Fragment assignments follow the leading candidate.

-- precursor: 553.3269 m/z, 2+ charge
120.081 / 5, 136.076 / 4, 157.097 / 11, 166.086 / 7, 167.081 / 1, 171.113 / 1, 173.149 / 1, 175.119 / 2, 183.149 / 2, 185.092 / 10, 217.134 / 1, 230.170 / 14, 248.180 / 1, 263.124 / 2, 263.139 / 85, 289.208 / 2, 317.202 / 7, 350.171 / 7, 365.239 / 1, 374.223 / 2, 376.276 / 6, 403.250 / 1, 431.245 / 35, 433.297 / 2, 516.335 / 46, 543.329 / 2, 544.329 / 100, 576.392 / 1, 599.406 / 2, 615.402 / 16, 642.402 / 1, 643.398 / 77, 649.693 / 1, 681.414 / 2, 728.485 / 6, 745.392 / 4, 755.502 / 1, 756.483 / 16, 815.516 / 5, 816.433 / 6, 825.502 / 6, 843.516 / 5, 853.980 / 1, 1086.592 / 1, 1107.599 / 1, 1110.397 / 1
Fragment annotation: imm(F) (120.081), internal SP-28 (157.097), y1 (166.086), internal SP-18 (167.081), internal GI (171.113), internal SP (185.092), intact tag (230.170), y2 (263.139), a1 (289.208), b1 (317.202), y3 (350.171), b2 (374.223), a3 (403.250), b3 (431.245), a4 (516.335), b4 (544.329), a5 (615.402), b5 (643.398), a6 (728.485), b6 (756.483), a7 (815.516), b7-18 (825.502), b7 (843.516)
Proposed sequence: (tmt)-SGGIVISPF
Conf.: 0.99
PTMs: a TMT 6/10/11-plex tag on the N-terminus
Error: +0.9 ppm
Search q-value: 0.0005
From protein: Coiled-coil domain-containing protein 6 (CCDC6, Q16204)
Termini: one end was not made by the enzyme

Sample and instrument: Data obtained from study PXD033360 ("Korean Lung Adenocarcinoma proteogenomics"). Taxon: Homo sapiens. Sample details: material: lung tissue; clinical group: never-smoker lung adenocarcinoma without EGFR or ALK alteration; extract: tryptic peptides, high-pH reversed-phase fraction, global proteome; fraction: 9. Proteins were proteolysed with trypsin. Peptides were fragmented with HCD and the spectra were recorded on Q Exactive.